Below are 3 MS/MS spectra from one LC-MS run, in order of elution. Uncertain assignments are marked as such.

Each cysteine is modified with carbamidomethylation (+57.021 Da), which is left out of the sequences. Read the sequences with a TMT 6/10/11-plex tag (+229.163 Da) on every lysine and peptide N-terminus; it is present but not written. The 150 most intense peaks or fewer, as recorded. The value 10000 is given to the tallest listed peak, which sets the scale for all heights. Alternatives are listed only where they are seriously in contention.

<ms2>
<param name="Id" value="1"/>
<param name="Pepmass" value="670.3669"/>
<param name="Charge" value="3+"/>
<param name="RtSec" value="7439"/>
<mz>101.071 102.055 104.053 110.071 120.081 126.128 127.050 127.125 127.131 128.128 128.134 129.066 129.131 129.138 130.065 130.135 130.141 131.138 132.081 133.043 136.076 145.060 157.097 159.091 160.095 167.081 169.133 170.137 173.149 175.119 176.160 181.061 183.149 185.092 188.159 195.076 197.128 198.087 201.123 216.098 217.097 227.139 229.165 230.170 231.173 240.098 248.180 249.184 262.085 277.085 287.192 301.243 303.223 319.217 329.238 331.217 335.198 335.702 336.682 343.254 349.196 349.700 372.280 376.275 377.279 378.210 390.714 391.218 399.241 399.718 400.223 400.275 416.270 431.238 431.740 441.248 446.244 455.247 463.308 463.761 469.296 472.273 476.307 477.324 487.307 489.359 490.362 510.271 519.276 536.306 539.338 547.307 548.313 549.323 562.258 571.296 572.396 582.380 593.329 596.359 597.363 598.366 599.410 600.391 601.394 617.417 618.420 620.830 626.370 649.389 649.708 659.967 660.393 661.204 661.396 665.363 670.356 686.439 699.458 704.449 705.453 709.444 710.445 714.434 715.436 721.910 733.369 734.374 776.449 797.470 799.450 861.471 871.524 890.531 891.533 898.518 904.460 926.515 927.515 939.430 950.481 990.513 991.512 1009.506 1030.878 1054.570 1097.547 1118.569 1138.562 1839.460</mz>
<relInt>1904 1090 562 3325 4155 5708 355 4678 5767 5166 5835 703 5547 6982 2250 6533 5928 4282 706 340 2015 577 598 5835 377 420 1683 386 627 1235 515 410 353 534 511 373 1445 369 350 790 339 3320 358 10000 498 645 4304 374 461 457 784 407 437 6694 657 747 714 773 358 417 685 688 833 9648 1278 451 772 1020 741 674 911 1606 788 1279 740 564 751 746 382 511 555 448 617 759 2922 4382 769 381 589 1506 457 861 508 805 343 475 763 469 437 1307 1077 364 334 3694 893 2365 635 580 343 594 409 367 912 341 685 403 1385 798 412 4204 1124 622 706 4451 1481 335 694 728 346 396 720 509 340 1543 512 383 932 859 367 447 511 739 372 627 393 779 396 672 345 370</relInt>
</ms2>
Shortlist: no reliable match

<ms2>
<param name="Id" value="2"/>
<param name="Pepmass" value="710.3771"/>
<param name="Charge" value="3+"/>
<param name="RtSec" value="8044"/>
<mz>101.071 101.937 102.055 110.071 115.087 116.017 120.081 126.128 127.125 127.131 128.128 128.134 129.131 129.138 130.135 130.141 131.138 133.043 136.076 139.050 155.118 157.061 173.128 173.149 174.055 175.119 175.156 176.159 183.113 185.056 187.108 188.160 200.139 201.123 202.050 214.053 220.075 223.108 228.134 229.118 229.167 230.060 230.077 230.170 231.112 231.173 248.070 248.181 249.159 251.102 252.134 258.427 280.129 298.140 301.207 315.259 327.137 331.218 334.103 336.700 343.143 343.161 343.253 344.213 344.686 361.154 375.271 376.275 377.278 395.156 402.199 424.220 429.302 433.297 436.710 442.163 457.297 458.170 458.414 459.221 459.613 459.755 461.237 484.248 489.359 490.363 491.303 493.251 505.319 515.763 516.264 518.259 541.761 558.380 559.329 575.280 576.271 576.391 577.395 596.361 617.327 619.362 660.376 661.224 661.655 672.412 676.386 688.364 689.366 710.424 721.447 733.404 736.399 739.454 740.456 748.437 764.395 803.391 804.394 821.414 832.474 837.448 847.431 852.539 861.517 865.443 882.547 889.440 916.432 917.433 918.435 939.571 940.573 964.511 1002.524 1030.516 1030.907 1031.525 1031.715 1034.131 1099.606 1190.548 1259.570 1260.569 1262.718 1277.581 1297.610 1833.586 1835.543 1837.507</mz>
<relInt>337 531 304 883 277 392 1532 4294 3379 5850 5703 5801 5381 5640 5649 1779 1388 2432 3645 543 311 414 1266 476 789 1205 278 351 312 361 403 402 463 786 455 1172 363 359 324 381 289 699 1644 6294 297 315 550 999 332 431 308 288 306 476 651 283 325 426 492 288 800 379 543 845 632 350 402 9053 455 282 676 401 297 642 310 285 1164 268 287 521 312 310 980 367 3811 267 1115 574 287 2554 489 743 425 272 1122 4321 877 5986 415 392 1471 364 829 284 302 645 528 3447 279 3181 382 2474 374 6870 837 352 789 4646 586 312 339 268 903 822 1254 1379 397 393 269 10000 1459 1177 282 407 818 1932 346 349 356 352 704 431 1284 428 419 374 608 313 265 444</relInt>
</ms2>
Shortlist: not identified

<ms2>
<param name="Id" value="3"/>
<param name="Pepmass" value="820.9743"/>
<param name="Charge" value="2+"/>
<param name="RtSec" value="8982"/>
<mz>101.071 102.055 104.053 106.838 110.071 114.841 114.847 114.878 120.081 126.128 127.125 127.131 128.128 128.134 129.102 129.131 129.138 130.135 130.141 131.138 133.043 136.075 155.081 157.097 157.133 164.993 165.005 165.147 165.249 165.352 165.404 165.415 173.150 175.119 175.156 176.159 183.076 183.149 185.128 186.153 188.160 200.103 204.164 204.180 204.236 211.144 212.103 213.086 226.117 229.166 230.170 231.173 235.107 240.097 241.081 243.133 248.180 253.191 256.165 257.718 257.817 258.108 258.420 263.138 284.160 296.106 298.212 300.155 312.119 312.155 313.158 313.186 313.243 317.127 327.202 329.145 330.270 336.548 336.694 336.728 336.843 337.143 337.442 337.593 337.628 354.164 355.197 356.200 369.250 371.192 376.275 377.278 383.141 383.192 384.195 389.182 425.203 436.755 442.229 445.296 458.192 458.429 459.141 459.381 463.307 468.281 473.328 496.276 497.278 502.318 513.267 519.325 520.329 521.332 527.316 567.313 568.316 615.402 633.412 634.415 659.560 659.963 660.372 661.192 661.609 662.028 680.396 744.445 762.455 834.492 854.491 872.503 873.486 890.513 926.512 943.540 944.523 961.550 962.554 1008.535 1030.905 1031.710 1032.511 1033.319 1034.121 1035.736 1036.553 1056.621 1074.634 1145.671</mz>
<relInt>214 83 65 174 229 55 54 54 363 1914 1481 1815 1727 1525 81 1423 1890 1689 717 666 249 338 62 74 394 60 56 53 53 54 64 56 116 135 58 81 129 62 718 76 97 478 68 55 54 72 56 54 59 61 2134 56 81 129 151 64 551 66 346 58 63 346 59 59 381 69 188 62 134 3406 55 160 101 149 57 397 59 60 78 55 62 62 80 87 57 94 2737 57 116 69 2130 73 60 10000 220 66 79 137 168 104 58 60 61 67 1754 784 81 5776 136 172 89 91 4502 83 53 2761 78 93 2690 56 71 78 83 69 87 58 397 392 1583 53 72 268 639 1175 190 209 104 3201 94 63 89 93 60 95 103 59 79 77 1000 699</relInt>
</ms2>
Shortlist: no peptide assigned

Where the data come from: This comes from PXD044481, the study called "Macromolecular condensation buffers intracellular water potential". Species of origin: Mus musculus. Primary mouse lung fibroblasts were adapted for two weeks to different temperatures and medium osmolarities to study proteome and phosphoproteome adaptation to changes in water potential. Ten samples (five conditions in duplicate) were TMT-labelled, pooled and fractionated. Enzyme used for proteolysis: trypsin. MS instrument: Q Exactive | fragmentation: HCD.